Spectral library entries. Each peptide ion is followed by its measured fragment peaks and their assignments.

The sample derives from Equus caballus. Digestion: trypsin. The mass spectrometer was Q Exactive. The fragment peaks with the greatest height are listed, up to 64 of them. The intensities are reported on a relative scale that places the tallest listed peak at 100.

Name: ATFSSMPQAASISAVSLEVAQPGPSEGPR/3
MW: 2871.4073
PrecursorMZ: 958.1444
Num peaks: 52
101.071 5 Imm-Q
115.087 2
120.081 14 Imm-F
127.087 4
155.082 6 b2-H2O
159.076 3 int. AS
171.113 4 int. AV
173.092 6 b2
173.129 8 int. SI-CO
175.119 4 y1
183.113 2 int. SI-H2O
200.103 3 int. QA
201.123 10 int. SI
226.119 12 int. PQ
243.133 5 int. LE
270.145 3
272.172 3 y2
297.156 8 int. PQA
302.150 7 b3-H2O
329.194 16 y3
330.166 6 int. SLE
341.181 3
368.193 11 int. PQAA
437.216 7
440.250 3
446.663 3
458.204 8
476.213 3 b5-H2O
479.260 3
550.299 7
568.312 2 int. PQAASI
571.245 4
589.243 6
607.255 7 b6-H2O
637.328 3
642.321 6 y6
666.814 3
699.342 7 y7
779.366 6 y8-NH3
796.395 100 y8
825.443 3
894.462 4
906.439 3 y9-H2O
907.428 7 y9-NH3
924.452 12 y9
995.490 21 y10
1094.559 9 y11
1154.607 3
1223.606 8 y12
1336.674 3 y13
1423.729 7 y14
1680.838 4
Assignment confidence: 0.99